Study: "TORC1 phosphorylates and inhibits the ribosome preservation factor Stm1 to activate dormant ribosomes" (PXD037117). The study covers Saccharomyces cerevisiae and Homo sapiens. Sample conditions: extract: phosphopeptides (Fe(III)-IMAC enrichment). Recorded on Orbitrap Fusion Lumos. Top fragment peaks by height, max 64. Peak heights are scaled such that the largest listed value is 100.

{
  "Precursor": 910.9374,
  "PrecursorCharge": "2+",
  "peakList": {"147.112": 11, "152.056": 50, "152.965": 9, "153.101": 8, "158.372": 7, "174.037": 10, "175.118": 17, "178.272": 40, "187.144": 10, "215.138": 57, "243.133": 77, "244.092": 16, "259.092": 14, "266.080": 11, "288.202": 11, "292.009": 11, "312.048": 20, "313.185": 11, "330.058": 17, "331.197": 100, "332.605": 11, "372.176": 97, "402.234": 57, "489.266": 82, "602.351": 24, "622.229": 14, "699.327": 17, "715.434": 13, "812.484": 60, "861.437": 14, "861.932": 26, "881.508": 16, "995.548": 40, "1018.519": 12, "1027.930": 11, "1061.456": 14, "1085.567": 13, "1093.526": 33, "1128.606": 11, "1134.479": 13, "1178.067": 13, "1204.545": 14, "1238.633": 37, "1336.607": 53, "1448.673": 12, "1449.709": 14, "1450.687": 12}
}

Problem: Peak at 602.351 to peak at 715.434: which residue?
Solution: Between the peaks lies a gap of 113.083, matching leucine or isoleucine (L/I), for which the residue mass is 113.084.

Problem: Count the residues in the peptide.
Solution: It has 16 residues.

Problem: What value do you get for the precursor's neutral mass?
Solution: Taking the proton mass 1.00728 off the m/z and then multiplying by 2 gives 1819.860 Da.

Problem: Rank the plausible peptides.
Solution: IEEINENS(+79.97)PLLSAPSK (0.99)

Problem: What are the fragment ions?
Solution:
147.112 y1
215.138 a2
243.133 b2
244.092 int(NE)
259.092 int(EE)
313.185 y3-18
331.197 y3
372.176 b3
402.234 y4
489.266 y5
602.351 y6
715.434 y7
812.484 y8
881.508 y9-98
995.548 y10-98
1093.526 y10
1238.633 y12-98
1336.607 y12

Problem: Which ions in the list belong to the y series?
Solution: y1, y3, y4, y5, y6, y7, y8, y10 and y12.

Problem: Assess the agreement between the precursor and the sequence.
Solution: Computed m/z 910.9375, giving -0.1 ppm error.

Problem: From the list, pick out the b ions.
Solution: b2 and b3.